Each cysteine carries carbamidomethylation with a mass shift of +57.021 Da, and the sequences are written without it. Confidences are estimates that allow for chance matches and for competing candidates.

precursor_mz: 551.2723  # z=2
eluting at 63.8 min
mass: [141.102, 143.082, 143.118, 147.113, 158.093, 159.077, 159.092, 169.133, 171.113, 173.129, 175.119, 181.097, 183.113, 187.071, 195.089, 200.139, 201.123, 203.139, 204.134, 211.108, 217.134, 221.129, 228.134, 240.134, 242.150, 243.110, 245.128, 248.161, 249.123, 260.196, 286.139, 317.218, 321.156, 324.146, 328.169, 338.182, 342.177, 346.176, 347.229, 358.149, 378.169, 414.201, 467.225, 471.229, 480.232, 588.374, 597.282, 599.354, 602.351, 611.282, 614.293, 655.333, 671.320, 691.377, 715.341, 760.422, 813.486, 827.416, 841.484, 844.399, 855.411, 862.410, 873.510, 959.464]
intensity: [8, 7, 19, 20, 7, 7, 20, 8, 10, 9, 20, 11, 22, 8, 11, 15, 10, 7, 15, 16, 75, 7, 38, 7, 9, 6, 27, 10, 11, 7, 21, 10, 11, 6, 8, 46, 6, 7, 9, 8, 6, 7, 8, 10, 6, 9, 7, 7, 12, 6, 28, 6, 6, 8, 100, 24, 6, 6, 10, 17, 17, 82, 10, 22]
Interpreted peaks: 175.119 [y1 +R], 338.182 [y2 +Y], 467.225 [y3 +E], 614.293 [y4 +F], 715.341 [y5 +T], 862.410 [y6 +F], 959.464 [y7 +P], 480.232 [y7 2+], 143.082 [b2 +AA], 240.134 [b3 +P], 158.093 [y1-NH3], 321.156 [y2-NH3], 844.399 [y6-H2O], 471.229 [y7-H2O 2+], 346.176 [internal PFT], 378.169 [internal TFE]
Best candidate: AAPFTFEYR
Reliability: very strong, 99%
Lower-ranked matches: -
Chemical formula: C53H72N12O14
Precursor error: +0.9 ppm
Matched intensity: 38%
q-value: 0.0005
Likely co-fragmented peptide: LNIGDLQVTK, 2+, precursor 550.82. Ions: 147.113 [y1], 228.134 [b2], 248.161 [y2], 347.229 [y3], 588.374 [y5], 760.422 [y7], 873.510 [y8]

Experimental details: Derived from Equus caballus. Plasma lysed in Na2CO3 with inhibitors, sonicated, urea/thiourea denatured, reduced (DTT), alkylated (iodoacetamide), Lys-C/trypsin digested, lipids precipitated with formic acid, desalted; processed in batches of 12; LC-MS/MS on Orbitrap (Exactive Plus / Exploris 480). Digestion of the proteins employed trypsin. The fragments were produced by HCD.